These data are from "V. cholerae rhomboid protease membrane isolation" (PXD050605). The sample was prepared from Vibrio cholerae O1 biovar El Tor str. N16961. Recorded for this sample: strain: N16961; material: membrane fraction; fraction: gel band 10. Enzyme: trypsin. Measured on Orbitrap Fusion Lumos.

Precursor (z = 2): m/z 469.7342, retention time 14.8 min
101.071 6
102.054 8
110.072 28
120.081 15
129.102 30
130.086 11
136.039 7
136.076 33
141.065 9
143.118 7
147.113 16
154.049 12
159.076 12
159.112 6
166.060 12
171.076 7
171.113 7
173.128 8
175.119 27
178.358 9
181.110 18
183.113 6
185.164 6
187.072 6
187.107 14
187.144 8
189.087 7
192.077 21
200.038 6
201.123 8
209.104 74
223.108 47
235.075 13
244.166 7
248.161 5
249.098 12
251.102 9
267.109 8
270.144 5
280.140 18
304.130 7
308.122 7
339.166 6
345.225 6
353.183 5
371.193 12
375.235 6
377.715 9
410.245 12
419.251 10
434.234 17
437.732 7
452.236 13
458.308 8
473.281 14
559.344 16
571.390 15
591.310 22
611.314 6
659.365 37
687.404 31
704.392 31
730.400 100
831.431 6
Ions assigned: {"175.119": "y1 +R", "375.235": "y3 +SL", "591.310": "y5 +SE", "704.392": "y6 +L", "235.075": "b2 +SM(+15.99)", "171.076": "b2-CH4SO", "371.193": "b4-CH4SO", "437.732": "precursor-CH4SO²⁺", "102.054": "immonium E"}
Leading candidate: SM(+15.99)LSESLR - 90%
Formula: C37H67N11O15S
Theoretical neutral mass: 937.4539 Da
Matched intensity: 14%
Order not shown by the fragments: S1-M2, S4-E5, S6-L7
Probable second peptide in the scan: AHAWLQGR, charge 2, m/z 469.75; its peaks: b2 209.104, b3 280.140, y4 473.281, y5 659.365, y6 730.400